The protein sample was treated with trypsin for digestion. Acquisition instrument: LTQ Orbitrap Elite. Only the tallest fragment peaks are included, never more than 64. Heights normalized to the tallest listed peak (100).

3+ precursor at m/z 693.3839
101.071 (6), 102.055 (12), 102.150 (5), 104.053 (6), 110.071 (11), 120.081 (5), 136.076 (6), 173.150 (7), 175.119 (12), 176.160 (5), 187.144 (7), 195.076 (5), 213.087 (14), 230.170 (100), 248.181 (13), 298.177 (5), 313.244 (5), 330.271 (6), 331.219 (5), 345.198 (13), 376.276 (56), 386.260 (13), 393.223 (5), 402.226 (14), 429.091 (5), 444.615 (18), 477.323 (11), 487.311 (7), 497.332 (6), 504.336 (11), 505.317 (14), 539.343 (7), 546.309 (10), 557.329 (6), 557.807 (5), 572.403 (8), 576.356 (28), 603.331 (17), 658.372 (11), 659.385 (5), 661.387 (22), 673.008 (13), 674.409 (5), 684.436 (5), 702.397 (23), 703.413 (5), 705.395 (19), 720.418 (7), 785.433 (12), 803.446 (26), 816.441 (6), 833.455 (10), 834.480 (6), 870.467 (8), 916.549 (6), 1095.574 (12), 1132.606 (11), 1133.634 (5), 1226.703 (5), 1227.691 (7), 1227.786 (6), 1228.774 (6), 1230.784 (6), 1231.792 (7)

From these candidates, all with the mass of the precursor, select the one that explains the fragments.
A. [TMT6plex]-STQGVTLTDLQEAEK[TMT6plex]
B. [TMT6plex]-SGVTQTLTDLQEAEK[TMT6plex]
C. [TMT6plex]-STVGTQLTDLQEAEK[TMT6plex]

Answer: A ([TMT6plex]-STQGVTLTDLQEAEK[TMT6plex]). Matching the b and y ions to the spectrum gives 10 for A, 8 for B and 7 for C.

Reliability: 0.99
Fragment ions: 376.28 = y1, 505.32 = y2, 576.36 = y3, 705.40 = y4, 833.46 = y5, 546.31 = b3, 603.33 = b4, 702.40 = b5, 803.45 = b6, 1132.61 = b9, 487.31 = y2-H2O, 785.43 = b6-H2O, 101.07 = Imm-Q, 102.06 = Imm-E, 230.17 = tag ion